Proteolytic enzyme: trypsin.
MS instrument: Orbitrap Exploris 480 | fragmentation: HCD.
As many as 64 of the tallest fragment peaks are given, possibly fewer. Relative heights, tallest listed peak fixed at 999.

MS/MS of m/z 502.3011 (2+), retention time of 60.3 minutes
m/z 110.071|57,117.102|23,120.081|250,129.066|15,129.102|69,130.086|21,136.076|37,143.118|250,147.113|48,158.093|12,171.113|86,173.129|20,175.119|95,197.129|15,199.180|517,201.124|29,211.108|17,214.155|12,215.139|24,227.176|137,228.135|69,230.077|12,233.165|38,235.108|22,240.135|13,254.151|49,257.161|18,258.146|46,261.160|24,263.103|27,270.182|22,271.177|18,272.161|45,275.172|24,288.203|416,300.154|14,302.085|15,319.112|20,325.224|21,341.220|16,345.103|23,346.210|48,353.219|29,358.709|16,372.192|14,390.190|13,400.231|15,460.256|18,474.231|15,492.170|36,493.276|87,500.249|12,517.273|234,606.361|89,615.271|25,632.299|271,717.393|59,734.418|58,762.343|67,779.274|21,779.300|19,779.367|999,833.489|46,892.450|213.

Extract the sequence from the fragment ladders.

The neutral mass calculated from the precursor m/z 502.3011 and charge 2+ is 1002.588 Da.

y-ion ladder, read starting at the C-terminus, from H2O plus a proton (19.018):
y1 147.113: +128.095 = K
y2 275.172: +128.059 = Q
y3 346.210: +71.038 = A
y4 493.276: +147.066 = F
y5 606.361: +113.085 = L/I
y6 734.418: +128.057 = Q
y7 833.489: +99.071 = V
Final y -> MH+: 170.11 = possibly A + V, or G + L/I (order not shown)

b series | from N-terminus | start H+ (1.007):
b2 171.113: +170.106 = possibly A + V, or G + L/I (order not shown)
b3 270.182: +99.069 = V

Combined: [170.106 Da]VQLFAQK. These steps give only the mass of each gap. Any L could be I.

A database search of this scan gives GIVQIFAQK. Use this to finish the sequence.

GI accounts for the 170.106 gap (calc. 170.106).
Calculated mass 1002.586 Da; observed 1002.588 Da.

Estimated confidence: 99%
Identified fragments:
  147.113 y1
  275.172 y2
  346.210 y3
  493.276 y4
  606.361 y5
  734.418 y6
  833.489 y7
  171.113 b2
  270.182 b3
  129.102 y1-H2O
  130.086 y1-NH3
  257.161 y2-H2O
  258.146 y2-NH3
  717.393 y6-NH3
  143.118 a2
  341.220 internal-IVQ
  460.256 internal-QIFA
  120.081 immonium F